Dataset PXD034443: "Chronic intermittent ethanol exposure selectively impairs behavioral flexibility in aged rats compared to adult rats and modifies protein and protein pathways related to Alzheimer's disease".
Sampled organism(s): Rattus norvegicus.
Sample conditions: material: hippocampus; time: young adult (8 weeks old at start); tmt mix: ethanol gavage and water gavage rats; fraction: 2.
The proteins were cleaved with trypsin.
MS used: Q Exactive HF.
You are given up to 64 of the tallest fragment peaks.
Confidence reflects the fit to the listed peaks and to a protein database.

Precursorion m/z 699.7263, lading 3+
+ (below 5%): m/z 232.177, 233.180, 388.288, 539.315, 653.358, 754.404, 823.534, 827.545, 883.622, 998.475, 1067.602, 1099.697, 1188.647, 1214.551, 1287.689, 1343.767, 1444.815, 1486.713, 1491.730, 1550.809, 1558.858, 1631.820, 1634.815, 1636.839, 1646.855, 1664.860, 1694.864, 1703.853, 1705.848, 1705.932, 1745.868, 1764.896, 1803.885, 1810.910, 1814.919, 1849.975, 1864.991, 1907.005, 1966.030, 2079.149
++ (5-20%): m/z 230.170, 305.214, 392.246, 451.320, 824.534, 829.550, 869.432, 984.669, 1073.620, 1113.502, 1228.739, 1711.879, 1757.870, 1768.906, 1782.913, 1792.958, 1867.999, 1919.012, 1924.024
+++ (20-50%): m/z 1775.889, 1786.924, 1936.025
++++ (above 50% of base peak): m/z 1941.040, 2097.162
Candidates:
1) [TMTpro]-SFNTDEDTK[TMTpro]K[TMTpro]: confident
Calculated mass: 2096.1571 Da | Error: -0.0 ppm | Intensity explained: 30% | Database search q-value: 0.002 | Protein: UTP--glucose-1-phosphate uridylyltransferase (Ugp2, A0A9K3Y8H8) | Protein positions: 164-173 | Neutral mass: 2096.157 Da | Termini: one end was not made by the enzyme | Residues the ladder does not order: none
What each peak is:
451.320,y1
883.622,y2
984.669,y3
1099.697,y4
1228.739,y5
1343.767,y6
1444.815,y7
1558.858,y8
1705.932,y9
392.246,b1
539.315,b2
653.358,b3
754.404,b4
869.432,b5
998.475,b6
1113.502,b7
1214.551,b8
1646.855,b9
2097.162,prec
305.214,tag ion